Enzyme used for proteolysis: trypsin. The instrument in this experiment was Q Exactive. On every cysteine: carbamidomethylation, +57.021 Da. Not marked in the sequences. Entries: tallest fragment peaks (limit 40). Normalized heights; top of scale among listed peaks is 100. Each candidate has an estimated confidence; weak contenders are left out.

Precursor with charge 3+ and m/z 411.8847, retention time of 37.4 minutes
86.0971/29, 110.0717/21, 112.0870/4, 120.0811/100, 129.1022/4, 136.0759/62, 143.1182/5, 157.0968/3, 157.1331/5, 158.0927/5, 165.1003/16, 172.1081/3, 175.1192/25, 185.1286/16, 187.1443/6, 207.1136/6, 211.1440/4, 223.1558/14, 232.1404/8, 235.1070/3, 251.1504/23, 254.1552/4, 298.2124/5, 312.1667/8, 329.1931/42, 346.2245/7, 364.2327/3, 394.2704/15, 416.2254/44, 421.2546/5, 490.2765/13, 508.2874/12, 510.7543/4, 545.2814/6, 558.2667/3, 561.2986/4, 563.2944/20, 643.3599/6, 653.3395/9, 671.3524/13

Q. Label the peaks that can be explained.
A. [(175.1192, "y1"), (232.1404, "y2"), (329.1931, "y3"), (165.1003, "y3++"), (416.2254, "y4"), (563.2944, "y5"), (251.1504, "b2"), (364.2327, "b3"), (421.2546, "b4"), (508.2874, "b5"), (671.3524, "b6"), (158.0927, "y1-NH3"), (312.1667, "y3-NH3"), (545.2814, "y5-H2O"), (346.2245, "b3-H2O"), (490.2765, "b5-H2O"), (653.3395, "b6-H2O"), (223.1558, "a2"), (643.3599, "a6"), (207.1136, "internal FS-CO"), (235.1070, "internal FS"), (86.0971, "imm(L/I)"), (110.0717, "imm(H)"), (112.0870, "imm(R-NH3)"), (120.0811, "imm(F)"), (136.0759, "imm(Y)")]

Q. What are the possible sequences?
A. HLLGSYFSPGR
Conf.: confident
Lower-ranked matches: none

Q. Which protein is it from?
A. Cytochrome P450 (FRAAL4113, Q0RIB5), residues 88 to 98.

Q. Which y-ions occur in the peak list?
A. y1, y2, y3, y4 and y5.

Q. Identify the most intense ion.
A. m/z 120.0811: imm(F), the immonium ion of phenylalanine.